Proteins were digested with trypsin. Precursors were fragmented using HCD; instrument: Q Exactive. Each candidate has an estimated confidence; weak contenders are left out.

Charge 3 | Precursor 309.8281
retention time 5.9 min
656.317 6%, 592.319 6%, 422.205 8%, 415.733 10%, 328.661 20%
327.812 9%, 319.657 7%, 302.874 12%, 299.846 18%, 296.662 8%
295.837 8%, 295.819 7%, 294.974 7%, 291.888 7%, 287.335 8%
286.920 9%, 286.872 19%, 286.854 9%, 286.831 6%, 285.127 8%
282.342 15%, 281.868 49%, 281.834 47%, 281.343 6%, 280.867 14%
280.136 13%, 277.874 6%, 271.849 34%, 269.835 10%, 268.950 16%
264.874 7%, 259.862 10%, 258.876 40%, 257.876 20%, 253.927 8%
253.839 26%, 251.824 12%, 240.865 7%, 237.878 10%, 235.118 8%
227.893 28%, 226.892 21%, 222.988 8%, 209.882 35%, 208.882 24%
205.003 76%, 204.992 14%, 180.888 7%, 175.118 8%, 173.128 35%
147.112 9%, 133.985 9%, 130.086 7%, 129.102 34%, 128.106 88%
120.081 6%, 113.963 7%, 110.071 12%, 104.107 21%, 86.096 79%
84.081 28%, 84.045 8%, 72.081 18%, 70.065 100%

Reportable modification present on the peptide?
Yes, it bears oxidation on M8.

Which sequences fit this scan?
ASLPHGAM(+15.99)K (0.95)

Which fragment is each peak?
70.065 is immonium P, 84.081 is immonium K-NH3, 86.096 is immonium L/I, 110.071 is immonium H, 129.102 is y(1)-H2O, 130.086 is y(1)-NH3, 147.112 is y(1), 280.136 is y(5)^2, 296.662 is y(6)-CH4SO^2, 328.661 is y(6)^2, 422.205 is y(4), 592.319 is y(6)-CH4SO, 656.317 is y(6)

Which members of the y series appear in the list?
y1, y4, y5 and y6.